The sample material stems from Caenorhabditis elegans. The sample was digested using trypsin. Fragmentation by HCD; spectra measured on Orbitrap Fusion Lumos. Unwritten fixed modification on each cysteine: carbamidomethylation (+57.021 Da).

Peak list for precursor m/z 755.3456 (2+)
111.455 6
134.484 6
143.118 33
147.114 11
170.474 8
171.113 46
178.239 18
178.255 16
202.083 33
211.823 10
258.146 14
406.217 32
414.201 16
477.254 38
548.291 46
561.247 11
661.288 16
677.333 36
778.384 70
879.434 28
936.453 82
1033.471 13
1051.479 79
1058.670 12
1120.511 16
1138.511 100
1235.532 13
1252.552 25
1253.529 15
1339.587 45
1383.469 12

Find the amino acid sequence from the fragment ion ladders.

In neutral form, the 2+ precursor at m/z 755.3456 has a mass of 1508.677 Da.

y ladder (C-terminus first), start = water + proton (19.018):
y1 147.114: +128.096 = K
y3 406.217: +259.103 = a gap that may be C(+57.02) + V, or M + Q (this step gives no order)
y4 477.254: +71.037 = A
y5 548.291: +71.037 = A
y6 677.333: +129.042 = E
y7 778.384: +101.051 = T
y8 879.434: +101.050 = T
y9 936.453: +57.019 = G
y10 1051.479: +115.026 = D
y11 1138.511: +87.032 = S
y12 1252.552: +114.041 = N
y13 1339.587: +87.035 = S
Difference between MH+ and the last y ion: 170.10 = a gap that may be A + V, or G + L/I (this step gives no order)

b series | from N-terminus | start H+ (1.007):
b2 171.113: +170.106 = a gap that may be A + V, or G + L/I (this step gives no order)
b3 258.146: +87.033 = S

Partial sequence: <170.106>SNSDGTTEAA<259.103>K.

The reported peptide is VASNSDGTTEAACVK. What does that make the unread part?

170.106: VA, 170.106 by calculation
259.103: C(+57.02)V, 259.099 by calculation
Total: 1508.678 Da calculated, 1508.677 Da from the precursor.

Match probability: 0.99
Peak annotations:
147.114 y1
406.217 y3
477.254 y4
548.291 y5
677.333 y6
778.384 y7
879.434 y8
936.453 y9
1051.479 y10
1138.511 y11
1252.552 y12
1339.587 y13
171.113 b2
258.146 b3
1033.471 y10-H2O
1120.511 y11-H2O
561.247 y11-NH3²⁺
1235.532 y12-NH3
661.288 y13-H2O²⁺
143.118 a2
202.083 internal-SN